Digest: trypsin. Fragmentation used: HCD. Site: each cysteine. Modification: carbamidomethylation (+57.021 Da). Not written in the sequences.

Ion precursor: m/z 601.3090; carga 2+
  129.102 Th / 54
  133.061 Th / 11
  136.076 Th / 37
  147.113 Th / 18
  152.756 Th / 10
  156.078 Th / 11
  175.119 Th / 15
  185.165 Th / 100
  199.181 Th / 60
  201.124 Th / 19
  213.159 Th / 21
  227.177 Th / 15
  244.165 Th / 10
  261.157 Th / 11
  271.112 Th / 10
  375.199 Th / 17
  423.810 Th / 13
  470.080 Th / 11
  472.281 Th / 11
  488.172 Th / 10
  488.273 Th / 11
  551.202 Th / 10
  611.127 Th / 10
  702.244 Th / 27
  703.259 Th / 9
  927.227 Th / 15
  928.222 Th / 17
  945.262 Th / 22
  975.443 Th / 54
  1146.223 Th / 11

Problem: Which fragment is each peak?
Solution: 147.113 = y1, 261.157 = y2, 375.199 = y3, 975.443 = y8, 227.177 = b2, 129.102 = y1-H2O, 199.181 = a2

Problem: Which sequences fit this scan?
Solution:
  LLDENELNNK (prob. 0.99)

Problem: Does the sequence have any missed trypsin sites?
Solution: None were missed.